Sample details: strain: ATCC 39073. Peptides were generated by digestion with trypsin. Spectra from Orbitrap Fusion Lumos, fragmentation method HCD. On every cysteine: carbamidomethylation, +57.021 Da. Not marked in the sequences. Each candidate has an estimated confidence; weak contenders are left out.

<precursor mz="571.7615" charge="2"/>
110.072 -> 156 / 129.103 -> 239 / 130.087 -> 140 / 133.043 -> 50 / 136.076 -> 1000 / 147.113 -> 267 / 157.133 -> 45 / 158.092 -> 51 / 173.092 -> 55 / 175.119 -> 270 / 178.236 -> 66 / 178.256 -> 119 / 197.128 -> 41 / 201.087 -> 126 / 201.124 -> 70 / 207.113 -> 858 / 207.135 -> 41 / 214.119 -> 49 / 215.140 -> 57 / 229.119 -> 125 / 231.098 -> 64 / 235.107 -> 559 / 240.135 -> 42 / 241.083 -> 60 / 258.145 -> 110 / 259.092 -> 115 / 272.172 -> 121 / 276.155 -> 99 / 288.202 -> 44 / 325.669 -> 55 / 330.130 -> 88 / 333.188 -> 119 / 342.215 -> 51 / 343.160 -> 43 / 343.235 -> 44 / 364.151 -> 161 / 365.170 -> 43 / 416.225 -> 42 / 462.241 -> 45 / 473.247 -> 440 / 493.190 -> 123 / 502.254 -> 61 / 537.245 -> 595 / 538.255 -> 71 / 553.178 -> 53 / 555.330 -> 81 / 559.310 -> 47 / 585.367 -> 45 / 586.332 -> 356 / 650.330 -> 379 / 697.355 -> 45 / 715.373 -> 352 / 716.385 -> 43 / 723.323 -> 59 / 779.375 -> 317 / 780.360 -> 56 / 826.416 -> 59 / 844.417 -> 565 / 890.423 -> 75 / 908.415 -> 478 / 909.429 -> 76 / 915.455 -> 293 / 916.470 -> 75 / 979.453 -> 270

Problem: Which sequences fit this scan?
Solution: YAEEIGM[Oxidation]GTR
Est. probability: 99%
Competing matches: -

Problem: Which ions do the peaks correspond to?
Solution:
175.119 → y1
333.188 → y3
537.245 → y5
650.330 → y6
325.669 → y6++
779.375 → y7
908.415 → y8
979.453 → y9
235.107 → b2
364.151 → b3
493.190 → b4
158.092 → y1-NH3
416.225 → y4-CH4SO
473.247 → y5-CH4SO
586.332 → y6-CH4SO
715.373 → y7-CH4SO
844.417 → y8-CH4SO
915.455 → y9-CH4SO
207.113 → a2
173.092 → int. AE-CO
201.087 → int. AE
231.098 → int. EE-CO
241.083 → int. EE-H2O
259.092 → int. EE
330.130 → int. AEE
136.076 → Imm-Y

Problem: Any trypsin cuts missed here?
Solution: None.

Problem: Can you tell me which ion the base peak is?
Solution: The peak at m/z 136.076 is the ion Imm-Y, which here means the immonium ion of tyrosine.